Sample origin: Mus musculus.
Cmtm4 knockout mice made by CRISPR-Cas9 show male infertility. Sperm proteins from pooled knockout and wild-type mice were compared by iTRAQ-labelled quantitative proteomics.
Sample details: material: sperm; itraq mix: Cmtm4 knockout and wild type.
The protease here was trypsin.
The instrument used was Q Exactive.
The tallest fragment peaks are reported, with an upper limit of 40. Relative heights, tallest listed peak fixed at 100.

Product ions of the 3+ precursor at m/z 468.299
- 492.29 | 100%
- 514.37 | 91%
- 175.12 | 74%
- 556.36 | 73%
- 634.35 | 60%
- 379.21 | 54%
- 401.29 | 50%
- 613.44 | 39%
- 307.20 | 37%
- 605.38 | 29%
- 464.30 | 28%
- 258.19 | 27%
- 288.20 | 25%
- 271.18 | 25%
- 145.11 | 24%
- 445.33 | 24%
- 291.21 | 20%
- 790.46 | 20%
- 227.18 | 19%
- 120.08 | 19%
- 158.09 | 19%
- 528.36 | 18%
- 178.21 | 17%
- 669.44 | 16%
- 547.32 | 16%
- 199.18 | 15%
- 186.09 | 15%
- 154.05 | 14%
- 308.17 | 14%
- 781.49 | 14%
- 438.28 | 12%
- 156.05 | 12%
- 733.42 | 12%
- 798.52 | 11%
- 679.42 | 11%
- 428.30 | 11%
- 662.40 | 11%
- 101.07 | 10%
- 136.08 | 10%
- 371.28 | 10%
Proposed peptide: [iTRAQ4plex]-YAILGQVLILR
Posterior probability: 99%
Theoretical neutral mass: 1401.8830 Da | Share of listed intensity explained: 63% | Bond coverage: 10 of 10 | Observed mass: 1401.875 Da | Order not shown by the fragments: none
Annotated peaks:
- 492.29 | 100% = b3
- 514.37 | 91% = y4
- 175.12 | 74% = y1
- 556.36 | 73% = unknown
- 634.35 | 60% = unknown
- 379.21 | 54% = b2
- 401.29 | 50% = y3
- 613.44 | 39% = y5
- 307.20 | 37% = unknown
- 605.38 | 29% = b4
- 464.30 | 28% = a3
- 258.19 | 27% = unknown
- 288.20 | 25% = y2
- 271.18 | 25% = y2-NH3
- 145.11 | 24% = cleaved tag
- 445.33 | 24% = unknown
- 291.21 | 20% = unknown
- 790.46 | 20% = b6
- 227.18 | 19% = int(IL)
- 120.08 | 19% = unknown
- 158.09 | 19% = y1-NH3
- 528.36 | 18% = unknown
- 178.21 | 17% = unknown
- 669.44 | 16% = unknown
- 547.32 | 16% = unknown
- 199.18 | 15% = int(IL-CO)
- 186.09 | 15% = int(GQ)
- 154.05 | 14% = unknown
- 308.17 | 14% = b1
- 781.49 | 14% = y7-NH3
- 438.28 | 12% = unknown
- 156.05 | 12% = unknown
- 733.42 | 12% = unknown
- 798.52 | 11% = y7
- 679.42 | 11% = unknown
- 428.30 | 11% = unknown
- 662.40 | 11% = b5
- 101.07 | 10% = Q immonium
- 136.08 | 10% = Y immonium
- 371.28 | 10% = unknown